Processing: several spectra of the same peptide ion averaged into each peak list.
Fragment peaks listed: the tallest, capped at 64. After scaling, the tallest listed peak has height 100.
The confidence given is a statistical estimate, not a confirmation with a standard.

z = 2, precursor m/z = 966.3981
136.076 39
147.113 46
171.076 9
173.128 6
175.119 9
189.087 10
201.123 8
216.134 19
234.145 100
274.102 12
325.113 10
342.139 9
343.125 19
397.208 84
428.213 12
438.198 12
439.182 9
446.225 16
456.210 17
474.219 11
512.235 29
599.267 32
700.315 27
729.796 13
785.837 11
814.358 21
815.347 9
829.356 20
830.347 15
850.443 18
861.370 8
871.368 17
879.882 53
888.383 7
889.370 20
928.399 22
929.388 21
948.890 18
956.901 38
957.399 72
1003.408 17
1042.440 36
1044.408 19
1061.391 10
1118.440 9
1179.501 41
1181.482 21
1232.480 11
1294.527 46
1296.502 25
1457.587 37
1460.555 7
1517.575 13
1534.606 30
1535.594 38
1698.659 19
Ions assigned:
m/z 136.076: immonium Y
m/z 147.113: y1
m/z 171.076: internal-TS-H2O
m/z 173.128: internal-SL-CO
m/z 189.087: internal-TS
m/z 201.123: internal-SL
m/z 216.134: y2-H2O
m/z 234.145: y2
m/z 342.139: b4-H2O
m/z 343.125: b4-NH3
m/z 397.208: y3
m/z 456.210: b5-NH3
m/z 512.235: y4
m/z 599.267: y5
m/z 700.315: y6
m/z 814.358: y7
m/z 830.347: y14++
m/z 888.383: b8
m/z 929.388: y8
m/z 957.399: precursor-H2O++
m/z 1003.408: b9
m/z 1044.408: y9
m/z 1118.440: b10
m/z 1181.482: y10
m/z 1232.480: b11
m/z 1296.502: y11
m/z 1517.575: b14-H2O
m/z 1535.594: b14
m/z 1698.659: b15
What it could be: {"GNTSLYDHN(deam)N(deam)NTSDYSK": 0.80, "GN(deam)TSLYDHNN(deam)NTSDYSK": 0.10, "GNTSLYDHN(deam)NN(deam)TSDYSK": 0.10}
The peaks do not settle the modification site.

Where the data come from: The sample was sourced from Escherichia coli. Fragmentation type: HCD.